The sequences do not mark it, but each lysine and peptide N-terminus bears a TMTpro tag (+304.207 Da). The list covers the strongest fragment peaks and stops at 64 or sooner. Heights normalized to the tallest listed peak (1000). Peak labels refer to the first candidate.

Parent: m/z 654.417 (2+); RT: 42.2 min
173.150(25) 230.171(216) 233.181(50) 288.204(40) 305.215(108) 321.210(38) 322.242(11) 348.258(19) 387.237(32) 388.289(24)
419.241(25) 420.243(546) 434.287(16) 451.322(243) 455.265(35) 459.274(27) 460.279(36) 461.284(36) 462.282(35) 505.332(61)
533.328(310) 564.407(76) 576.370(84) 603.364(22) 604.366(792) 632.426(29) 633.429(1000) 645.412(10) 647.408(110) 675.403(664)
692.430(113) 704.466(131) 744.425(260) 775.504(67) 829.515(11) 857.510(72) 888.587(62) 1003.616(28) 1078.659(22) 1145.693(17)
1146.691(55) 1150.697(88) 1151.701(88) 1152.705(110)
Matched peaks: 604.366 -> b3+ | 420.243 -> b1+ | 533.328 -> b2+ | 451.322 -> y1+ | 704.466 -> y4+ | 305.215 -> intact tag | 576.370 -> a3+ | 857.510 -> b6+ | 775.504 -> y5+ | 888.587 -> y6+ | 505.332 -> a2+ | 829.515 -> a6+ | 645.412 -> prec-H2O++
Leading candidate: DIAPGVK
Match confidence: 0.80
Measured neutral mass: 1306.819 Da

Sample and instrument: The sample was prepared from Mus musculus. Recorded for this sample: run type: fraction series; material: white adipose tissue; fraction: basic pH reverse phase fraction 34. The peptides result from digestion with trypsin. MS2 spectra: HCD, acquired on Q Exactive HF.